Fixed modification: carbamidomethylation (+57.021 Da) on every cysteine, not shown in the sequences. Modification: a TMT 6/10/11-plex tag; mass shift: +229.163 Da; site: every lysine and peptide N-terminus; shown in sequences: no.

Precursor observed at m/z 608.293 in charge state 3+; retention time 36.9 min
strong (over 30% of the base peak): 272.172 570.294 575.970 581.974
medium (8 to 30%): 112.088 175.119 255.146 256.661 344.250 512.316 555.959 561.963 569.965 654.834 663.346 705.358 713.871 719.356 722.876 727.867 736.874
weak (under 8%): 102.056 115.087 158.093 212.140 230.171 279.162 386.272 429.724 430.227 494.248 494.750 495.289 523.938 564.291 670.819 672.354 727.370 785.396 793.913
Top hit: RGS(+79.97)PEEATEREPR 0.99
Modified residues: phosphorylation on S3; Chemical formula: C68[13C]4H121N23[15N]O29P; Calculated mass: 1821.8573 Da; Share of listed intensity explained: 40%; Bonds covered: 6 of 12; Protein match: Voltage-dependent N-type calcium channel subunit alpha-1B (Cacna1b, O55017); Location: 913-925; Species: Mus musculus; Residues the ladder does not order: G2-E5, A7-E9, R10-E11
Ions assigned: 102.06 = Imm-E; 112.09 = Imm-R-NH3; 158.09 = y1-NH3; 175.12 = y1; 230.17 = intact tag; 255.15 = y2-NH3; 256.66 = b3-H3PO4++; 272.17 = y2; 279.16 = y4++; 386.27 = b1; 429.72 = y7++; 430.23 = y7++ M+1; 494.25 = y8++; 494.75 = y8++ M+1; 512.32 = b3-H3PO4; 727.37 = b11-H3PO4++

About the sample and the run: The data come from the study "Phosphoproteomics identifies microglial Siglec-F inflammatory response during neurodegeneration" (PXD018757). Species: Mus musculus. Conditions of this sample: method: TMT labelled, phosphopeptide enrichment, LC-MS/MS. Protease for the digest: trypsin. Ions fragmented via HCD.